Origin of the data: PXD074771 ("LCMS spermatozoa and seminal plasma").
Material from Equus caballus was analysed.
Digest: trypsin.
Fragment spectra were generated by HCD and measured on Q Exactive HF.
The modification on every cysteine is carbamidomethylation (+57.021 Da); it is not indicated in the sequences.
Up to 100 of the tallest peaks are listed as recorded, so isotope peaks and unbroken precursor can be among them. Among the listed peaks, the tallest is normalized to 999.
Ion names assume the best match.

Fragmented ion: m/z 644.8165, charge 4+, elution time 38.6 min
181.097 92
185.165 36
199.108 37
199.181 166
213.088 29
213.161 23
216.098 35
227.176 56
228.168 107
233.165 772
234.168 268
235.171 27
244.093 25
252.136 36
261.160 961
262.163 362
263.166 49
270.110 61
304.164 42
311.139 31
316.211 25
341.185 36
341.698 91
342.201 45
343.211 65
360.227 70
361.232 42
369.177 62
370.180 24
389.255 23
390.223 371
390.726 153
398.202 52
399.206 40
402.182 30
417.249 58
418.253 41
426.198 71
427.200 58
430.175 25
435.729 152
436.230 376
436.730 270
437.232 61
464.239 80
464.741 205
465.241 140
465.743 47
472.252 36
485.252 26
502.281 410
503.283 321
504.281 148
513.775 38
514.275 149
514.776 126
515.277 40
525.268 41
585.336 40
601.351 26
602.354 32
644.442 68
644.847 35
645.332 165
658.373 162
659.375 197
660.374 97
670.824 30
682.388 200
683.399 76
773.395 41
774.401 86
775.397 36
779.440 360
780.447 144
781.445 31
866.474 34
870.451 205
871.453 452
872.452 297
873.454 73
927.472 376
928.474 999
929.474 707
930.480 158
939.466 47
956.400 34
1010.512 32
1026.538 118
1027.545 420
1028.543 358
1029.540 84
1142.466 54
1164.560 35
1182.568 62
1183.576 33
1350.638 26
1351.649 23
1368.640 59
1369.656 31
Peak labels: [(343.211, "y3 +PAR"), (472.252, "y4 +E"), (585.336, "y5 +L"), (682.388, "y6 +P"), (341.698, "y6++"), (779.440, "y7 +P"), (390.223, "y7++"), (939.466, "y8 +C"), (1010.512, "y9 +A"), (227.176, "b2 +LI"), (1182.568, "b11"), (1368.640, "b12 +W"), (1164.560, "b11-H2O"), (1350.638, "b12-H2O"), (199.181, "a2"), (342.201, "y6++ M+1"), (390.726, "y7++ M+1"), (780.447, "y7 M+1"), (781.445, "y7 M+2"), (1183.576, "b11 M+1"), (1351.649, "b12-H2O M+1")]
Best hit: LIDALESHSDTWPTACPPLEPAR
Reliability: near certain
Alternatives: none
Modified residues: only the fixed ones
Elemental formula: C113H174N30O37S
Theoretical neutral mass: 2575.2377 Da
Mass error: -0.3 ppm
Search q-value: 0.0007
Protein: Sulfhydryl oxidase (QSOX1, A0A9L0S1K0)
Protein positions: 158-180
Species: Equus caballus
Neutral mass: 2575.237 Da
Likely co-fragmented peptide: FLVGPDGVPVMR (2+), giving b2 261.160, b3 360.227, b4 417.249, y4 502.281, y5 601.351, y6 658.373, y7 773.395, y8 870.451, y9 927.472, y10 1026.538